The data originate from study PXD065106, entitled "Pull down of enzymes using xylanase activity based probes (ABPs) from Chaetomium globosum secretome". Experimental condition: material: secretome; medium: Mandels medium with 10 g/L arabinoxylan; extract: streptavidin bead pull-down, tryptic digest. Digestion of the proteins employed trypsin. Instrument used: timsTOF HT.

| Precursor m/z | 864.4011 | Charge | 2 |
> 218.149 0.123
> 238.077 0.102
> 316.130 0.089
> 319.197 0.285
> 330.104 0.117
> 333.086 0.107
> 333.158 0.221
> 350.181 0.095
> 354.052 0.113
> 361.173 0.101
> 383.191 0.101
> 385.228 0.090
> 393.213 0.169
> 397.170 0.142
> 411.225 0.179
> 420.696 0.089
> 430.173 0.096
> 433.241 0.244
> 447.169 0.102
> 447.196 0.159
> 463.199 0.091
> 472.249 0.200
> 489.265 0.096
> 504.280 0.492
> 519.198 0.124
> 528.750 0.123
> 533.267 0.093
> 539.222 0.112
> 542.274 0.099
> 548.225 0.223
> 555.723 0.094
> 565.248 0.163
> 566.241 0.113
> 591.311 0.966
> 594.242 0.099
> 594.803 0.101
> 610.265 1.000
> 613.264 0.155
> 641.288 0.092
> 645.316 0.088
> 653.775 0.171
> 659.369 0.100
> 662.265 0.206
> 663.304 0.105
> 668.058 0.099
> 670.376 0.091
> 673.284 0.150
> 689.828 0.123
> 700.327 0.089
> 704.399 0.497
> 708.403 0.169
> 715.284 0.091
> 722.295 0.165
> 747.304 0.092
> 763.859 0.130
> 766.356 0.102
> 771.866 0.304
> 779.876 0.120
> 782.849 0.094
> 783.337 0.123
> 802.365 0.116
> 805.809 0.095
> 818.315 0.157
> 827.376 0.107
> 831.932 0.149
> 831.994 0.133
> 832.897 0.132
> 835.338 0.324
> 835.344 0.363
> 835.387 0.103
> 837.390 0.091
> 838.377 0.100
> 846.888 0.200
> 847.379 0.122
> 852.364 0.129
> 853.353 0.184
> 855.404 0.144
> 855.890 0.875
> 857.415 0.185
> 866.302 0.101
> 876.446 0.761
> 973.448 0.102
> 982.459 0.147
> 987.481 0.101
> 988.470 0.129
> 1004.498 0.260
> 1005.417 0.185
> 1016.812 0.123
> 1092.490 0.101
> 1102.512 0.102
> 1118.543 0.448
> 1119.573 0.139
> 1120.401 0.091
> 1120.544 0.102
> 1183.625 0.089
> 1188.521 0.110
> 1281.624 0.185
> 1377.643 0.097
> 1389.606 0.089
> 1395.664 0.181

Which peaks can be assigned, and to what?
y2: 218.149
y3: 319.197
y4: 433.241
y5: 504.280
y6: 591.311
y7: 704.399
y9: 876.446
y10: 1004.498
y11: 1118.543
y12: 1281.624
y13: 1395.664
y14^2: 771.866
b3: 333.158
b4: 447.196
b5: 610.265
b7: 852.364
y10-NH3: 987.481
y13-H2O: 1377.643
y13-NH3^2: 689.828
y15-NH3^2: 827.376
b3-NH3: 316.130
b4-NH3: 430.173
b7-NH3: 835.338
parent-H2O^2: 855.404
parent-NH3^2: 855.890
int(YNQG): 463.199

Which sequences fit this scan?
GQFNYNQGDISANTAK (99%)

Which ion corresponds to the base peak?
The peak at m/z 610.265 is b5: the first 5 residues (GQFNY), charge 1+.

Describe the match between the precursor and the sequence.
Using the theoretical m/z of 864.4028, one obtains an error of -2.0 ppm.